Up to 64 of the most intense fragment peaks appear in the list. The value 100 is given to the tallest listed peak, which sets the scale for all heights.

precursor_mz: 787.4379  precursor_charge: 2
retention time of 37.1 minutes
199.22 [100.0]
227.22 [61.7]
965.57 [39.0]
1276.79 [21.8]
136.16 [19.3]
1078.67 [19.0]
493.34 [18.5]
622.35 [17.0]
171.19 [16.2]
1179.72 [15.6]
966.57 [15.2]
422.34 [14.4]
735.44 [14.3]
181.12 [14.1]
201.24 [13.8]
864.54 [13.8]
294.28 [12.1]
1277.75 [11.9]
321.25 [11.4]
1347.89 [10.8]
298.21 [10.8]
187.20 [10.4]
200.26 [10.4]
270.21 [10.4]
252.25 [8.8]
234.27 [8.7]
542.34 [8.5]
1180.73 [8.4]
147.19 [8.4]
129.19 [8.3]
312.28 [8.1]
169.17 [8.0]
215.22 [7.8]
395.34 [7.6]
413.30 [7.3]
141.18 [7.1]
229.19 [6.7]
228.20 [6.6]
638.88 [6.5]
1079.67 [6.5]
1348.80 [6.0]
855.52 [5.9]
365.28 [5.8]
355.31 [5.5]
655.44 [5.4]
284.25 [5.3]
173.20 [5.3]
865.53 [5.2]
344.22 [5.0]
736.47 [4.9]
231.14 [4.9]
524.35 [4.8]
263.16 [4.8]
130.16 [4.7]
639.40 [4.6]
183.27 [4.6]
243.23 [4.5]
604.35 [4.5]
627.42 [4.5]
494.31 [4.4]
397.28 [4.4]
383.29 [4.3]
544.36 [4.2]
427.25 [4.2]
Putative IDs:
- IIAPTITELEATSSK, probability 0.99
PTMs: none
Chemical formula: C69H120N16O25
Calculated monoisotopic mass: 1572.8611 Da
Precursor mass error: +0.1 ppm
Share of listed intensity explained: 65%
Bond coverage: 13 of 14
Protein match: Enolase-phosphatase E1 (LOC411809, A0A7M7L4F2)
Protein positions: 556-570
Species: Apis mellifera
Precursor neutral mass: 1572.861 Da
Residues the ladder does not order: none
Ions assigned: 147.19 = y1, 234.27 = y2, 321.25 = y3, 422.34 = y4, 493.34 = y5, 622.35 = y6, 735.44 = y7, 864.54 = y8, 965.57 = y9, 1078.67 = y10, 1179.72 = y11, 1276.79 = y12, 638.88 = y12²⁺, 1347.89 = y13, 227.22 = b2, 298.21 = b3, 395.34 = b4, 129.19 = y1-H2O, 604.35 = y6-H2O, 199.22 = a2, 270.21 = a3, 494.31 = y5 isotope, 736.47 = y7 isotope, 865.53 = y8 isotope, 966.57 = y9 isotope, 1079.67 = y10 isotope, 1180.73 = y11 isotope, 1277.75 = y12 isotope, 1348.80 = y13 isotope

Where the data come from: The sample was obtained from Apis mellifera. Sample details: material: hemocytes; extract: cell-surface tryptic shaving peptides. Enzyme used for proteolysis: trypsin. MS instrument: Orbitrap Exploris 240 | fragmentation: HCD. The fragment scans are low resolution (about ±0.5 m/z).